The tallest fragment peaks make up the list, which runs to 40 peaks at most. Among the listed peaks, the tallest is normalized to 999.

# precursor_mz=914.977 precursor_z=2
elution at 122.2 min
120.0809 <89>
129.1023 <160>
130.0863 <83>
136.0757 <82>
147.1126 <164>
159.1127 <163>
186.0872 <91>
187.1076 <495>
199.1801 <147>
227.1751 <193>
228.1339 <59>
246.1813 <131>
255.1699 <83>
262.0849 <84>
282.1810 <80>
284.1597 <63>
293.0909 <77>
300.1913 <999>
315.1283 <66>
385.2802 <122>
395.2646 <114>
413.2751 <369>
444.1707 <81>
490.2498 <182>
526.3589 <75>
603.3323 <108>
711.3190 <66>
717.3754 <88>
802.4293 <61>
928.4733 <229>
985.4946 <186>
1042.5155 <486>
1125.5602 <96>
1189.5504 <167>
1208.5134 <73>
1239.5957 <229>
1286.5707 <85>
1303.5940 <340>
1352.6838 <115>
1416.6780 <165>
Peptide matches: {"SVILLNM[Oxidation]GGPNNLDEVK": "99%"}
Modified residues: oxidation on M7
Monoisotopic mass: 1827.9400 Da
Explained intensity: 86%
Cleavages seen: 13 of 16
Measured neutral mass: 1827.939 Da
What each peak is: y1-H2O = 129.1023, y1-NH3 = 130.0863, y1 = 147.1126, a2 = 159.1127, b2 = 187.1076, internal IL-CO = 199.1801, internal IL = 227.1751, internal LN = 228.1339, y2 = 246.1813, internal NM[Oxidation] = 262.0849, b3-H2O = 282.1810, b3 = 300.1913, a4 = 385.2802, b4-H2O = 395.2646, b4 = 413.2751, y4 = 490.2498, b5 = 526.3589, y5 = 603.3323, y6 = 717.3754, y8 = 928.4733, y9 = 985.4946, y10 = 1042.5155, y11 = 1189.5504, y12-CH4SO = 1239.5957, y12-NH3 = 1286.5707, y12 = 1303.5940, y13-CH4SO = 1352.6838, y13 = 1416.6780

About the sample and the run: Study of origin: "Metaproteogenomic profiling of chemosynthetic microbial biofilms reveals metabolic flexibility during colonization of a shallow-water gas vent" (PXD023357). The sample: organism: microbial mat metagenome (Epsilon- and Gammaproteobacteria); material: filamentous microbial biofilm; setting: shallow-water marine gas vent, about 3 m depth; extract: total protein, Laemmli buffer and urea, in-gel trypsin digest; method: label-free nanoLC-MS/MS, C18, Q Exactive HF, data-dependent acquisition. The digest was prepared with trypsin.